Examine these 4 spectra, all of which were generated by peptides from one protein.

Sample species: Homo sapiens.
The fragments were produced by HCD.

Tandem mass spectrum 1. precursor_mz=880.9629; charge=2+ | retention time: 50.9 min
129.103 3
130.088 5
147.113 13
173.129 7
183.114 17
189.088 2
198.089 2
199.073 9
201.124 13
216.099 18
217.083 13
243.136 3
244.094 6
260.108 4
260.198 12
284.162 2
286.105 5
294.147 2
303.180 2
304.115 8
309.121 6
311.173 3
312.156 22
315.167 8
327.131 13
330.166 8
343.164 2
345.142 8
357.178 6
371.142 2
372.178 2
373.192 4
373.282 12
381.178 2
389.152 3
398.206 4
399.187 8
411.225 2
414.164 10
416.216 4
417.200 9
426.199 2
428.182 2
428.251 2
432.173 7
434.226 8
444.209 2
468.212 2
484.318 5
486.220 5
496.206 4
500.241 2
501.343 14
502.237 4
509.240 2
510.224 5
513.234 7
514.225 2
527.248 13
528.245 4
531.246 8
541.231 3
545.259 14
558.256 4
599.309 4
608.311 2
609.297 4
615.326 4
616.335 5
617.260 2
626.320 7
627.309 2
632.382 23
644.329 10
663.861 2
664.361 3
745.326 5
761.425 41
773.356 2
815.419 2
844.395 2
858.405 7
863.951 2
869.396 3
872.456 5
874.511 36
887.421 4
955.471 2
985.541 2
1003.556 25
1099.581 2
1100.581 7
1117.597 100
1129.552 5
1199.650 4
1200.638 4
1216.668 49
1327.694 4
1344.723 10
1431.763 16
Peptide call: LSESQVNEIEMQLLK
Estimated confidence: 99%
What each peak is:
ion	m/z
y1	147.11
y2	260.20
y3	373.28
y4	501.34
y5	632.38
y6	761.43
y7	874.51
y8	1003.56
y9	1117.60
y10	1216.67
y11	1344.72
y12	1431.76
b2	201.12
b3	330.17
b4	417.20
b5	545.26
b6	644.33
b8	887.42
b10	1129.55
y1-H2O	129.10
y1-NH3	130.09
y4-NH3	484.32
y8-H2O	985.54
y9-H2O	1099.58
y9-NH3	1100.58
y10-NH3	1199.65
y11-NH3	1327.69
y11-H2O 2+	663.86
y14-H2O 2+	815.42
b2-H2O	183.11
b3-H2O	312.16
b4-H2O	399.19
b5-H2O	527.25
b6-H2O	626.32
b8-H2O	869.40
a2	173.13
a6	616.34
precursor-NH3 2+	872.46
internal SE-CO	189.09
internal SQ-H2O	198.09
internal SE-H2O	199.07
internal SQ	216.10
internal SE	217.08
internal EI	243.14
internal NE	244.09
internal MQ	260.11
internal SES-H2O	286.11
internal SES	304.12
internal SQV	315.17
internal ESQ-H2O	327.13
internal VNE	343.16
internal ESQ	345.14
internal NEI	357.18
internal EMQ-H2O	371.14
internal EIE	372.18
internal MQL	373.19
internal EMQ	389.15
internal SESQ	432.17
internal ESQV	444.21
internal NEIE	486.22
internal IEMQ	502.24

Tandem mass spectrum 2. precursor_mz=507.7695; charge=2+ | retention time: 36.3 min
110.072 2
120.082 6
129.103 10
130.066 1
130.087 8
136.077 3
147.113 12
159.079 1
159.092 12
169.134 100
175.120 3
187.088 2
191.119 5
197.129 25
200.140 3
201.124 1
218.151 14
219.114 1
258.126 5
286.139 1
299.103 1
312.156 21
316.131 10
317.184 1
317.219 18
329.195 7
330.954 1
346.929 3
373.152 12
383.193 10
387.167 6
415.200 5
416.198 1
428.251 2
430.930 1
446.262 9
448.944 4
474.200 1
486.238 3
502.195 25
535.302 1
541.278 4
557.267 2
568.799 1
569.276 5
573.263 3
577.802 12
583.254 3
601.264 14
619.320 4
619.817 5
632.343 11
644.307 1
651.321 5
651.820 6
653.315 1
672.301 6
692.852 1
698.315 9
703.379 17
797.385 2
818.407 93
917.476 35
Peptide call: PVDAWEVAK
Estimated confidence: 99%
What each peak is:
ion	m/z
y1	147.11
y2	218.15
y3	317.22
y4	446.26
y5	632.34
y6	703.38
y7	818.41
y8	917.48
b2	197.13
b3	312.16
b4	383.19
b5	569.28
b6	698.32
b7	797.39
y1-H2O	129.10
y1-NH3	130.09
y2-H2O	200.14
y2-NH3	201.12
y4-H2O	428.25
a2	169.13
a5	541.28
internal AW	258.13
internal VDA	286.14
internal WE	316.13
internal DAW	373.15
internal AWE	387.17
internal WEV	415.20
internal AWEV	486.24
internal DAWE	502.20
imm(W)	159.09

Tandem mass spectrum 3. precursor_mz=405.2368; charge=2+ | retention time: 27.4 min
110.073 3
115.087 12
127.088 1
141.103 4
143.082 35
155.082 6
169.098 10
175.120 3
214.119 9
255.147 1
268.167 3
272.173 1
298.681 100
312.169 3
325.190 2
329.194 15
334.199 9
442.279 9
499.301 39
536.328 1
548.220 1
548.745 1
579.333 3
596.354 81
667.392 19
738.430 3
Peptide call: AAAPGLGPR
Estimated confidence: 99%
What each peak is:
ion	m/z
y1	175.12
y2	272.17
y3	329.19
y4	442.28
y5	499.30
y6	596.35
y6 2+	298.68
y7	667.39
y7 2+	334.20
y8	738.43
b2	143.08
b3	214.12
y2-NH3	255.15
y3-NH3	312.17
y6-NH3	579.33
a2	115.09
internal PG-CO	127.09
internal AP-CO	141.10
internal PG	155.08
internal AP	169.10
internal PGL	268.17
internal PGLG	325.19

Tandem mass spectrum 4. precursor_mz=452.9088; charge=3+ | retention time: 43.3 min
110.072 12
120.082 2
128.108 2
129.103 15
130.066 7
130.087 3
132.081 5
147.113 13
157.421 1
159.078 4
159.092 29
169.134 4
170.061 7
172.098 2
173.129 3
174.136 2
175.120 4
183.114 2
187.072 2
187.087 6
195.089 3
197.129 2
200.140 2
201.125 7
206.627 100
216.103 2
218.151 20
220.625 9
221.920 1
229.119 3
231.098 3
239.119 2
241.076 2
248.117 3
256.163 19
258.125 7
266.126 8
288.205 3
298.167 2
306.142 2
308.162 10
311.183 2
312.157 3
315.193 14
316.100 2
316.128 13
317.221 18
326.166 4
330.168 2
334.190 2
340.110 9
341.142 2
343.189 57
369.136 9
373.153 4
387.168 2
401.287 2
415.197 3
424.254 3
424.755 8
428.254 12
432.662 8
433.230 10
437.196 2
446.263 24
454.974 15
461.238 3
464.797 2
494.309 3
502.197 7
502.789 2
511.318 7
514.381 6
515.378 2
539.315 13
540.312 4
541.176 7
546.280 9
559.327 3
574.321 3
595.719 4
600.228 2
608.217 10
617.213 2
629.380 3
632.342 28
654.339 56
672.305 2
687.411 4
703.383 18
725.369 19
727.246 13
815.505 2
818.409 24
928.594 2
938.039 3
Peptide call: RWPVDAWEVAK
Estimated confidence: 99%
What each peak is:
ion	m/z
y1	147.11
y2	218.15
y3	317.22
y4	446.26
y5	632.34
y6	703.38
y7	818.41
b2	343.19
b2 2+	172.10
b3 2+	220.63
b4	539.32
b5	654.34
b6	725.37
y1-H2O	129.10
y1-NH3	130.09
y2-H2O	200.14
y2-NH3	201.13
y4-H2O	428.25
y5-NH3 2+	308.16
b2-NH3	326.17
a2	315.19
a4	511.32
internal DA-CO	159.08
internal PV-CO	169.13
internal DA	187.07
internal PV	197.13
internal EV	229.12
internal AW	258.13
internal PVD	312.16
internal WE	316.13
internal DAW	373.15
internal AWE	387.17
internal WEV	415.20
internal DAWE	502.20
imm(W)	159.09

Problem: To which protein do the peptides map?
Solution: Uncharacterized protein CXorf38 (CXorf38, Q8TB03).

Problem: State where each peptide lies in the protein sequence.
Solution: AAAPGLGPR (49-57), RWPVDAWEVAK (107-117), PVDAWEVAK (109-117), LSESQVNEIEMQLLK (234-248).

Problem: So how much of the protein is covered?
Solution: Residues covered: 35; residues in the protein: 319; coverage: 11%.